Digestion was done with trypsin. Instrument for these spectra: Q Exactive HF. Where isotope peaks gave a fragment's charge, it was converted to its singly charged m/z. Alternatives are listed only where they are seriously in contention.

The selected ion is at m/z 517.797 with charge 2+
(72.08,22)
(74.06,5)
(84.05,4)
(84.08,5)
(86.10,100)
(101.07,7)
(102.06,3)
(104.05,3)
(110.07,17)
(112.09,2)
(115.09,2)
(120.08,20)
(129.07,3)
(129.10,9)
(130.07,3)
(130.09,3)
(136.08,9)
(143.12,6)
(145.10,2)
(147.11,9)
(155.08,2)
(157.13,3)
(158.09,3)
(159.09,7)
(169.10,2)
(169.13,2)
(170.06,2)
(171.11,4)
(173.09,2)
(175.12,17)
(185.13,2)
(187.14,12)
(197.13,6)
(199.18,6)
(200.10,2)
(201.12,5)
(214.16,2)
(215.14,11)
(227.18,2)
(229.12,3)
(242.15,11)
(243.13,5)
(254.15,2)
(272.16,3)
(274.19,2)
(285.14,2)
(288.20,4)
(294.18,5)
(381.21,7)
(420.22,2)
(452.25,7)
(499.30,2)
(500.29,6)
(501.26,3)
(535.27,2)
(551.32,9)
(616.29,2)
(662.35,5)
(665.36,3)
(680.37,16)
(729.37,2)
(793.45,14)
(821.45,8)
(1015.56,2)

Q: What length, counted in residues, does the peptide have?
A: Residue count: 10.

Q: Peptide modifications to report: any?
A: None to report.

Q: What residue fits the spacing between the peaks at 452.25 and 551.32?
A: The separation is 99.07, consistent with valine (V) at residue mass 99.07.

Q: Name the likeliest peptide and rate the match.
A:
1) AGLLEVASFK: 99%

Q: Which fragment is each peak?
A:
86.10: imm(L/I)
72.08: imm(V)
120.08: imm(F)
680.37: y6
793.45: y7
242.15: b3
215.14: internal LE-CO
147.11: y1
551.32: y5
129.10: y1-H2O
452.25: y4
381.21: y3
101.07: a2
143.12: internal GL-CO
199.18: internal LL-CO
84.08: imm(K-NH3)
294.18: y2
662.35: y6-H2O
243.13: internal LE
201.12: internal EV-CO
84.05: imm(E-H2O)
171.11: internal GL
130.09: y1-NH3
102.06: imm(E)
129.07: b2
229.12: internal EV
227.18: internal LL
214.16: a3

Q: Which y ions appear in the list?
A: y1, y2, y3, y4, y5, y6 and y7.

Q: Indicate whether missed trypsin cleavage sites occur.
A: No, none.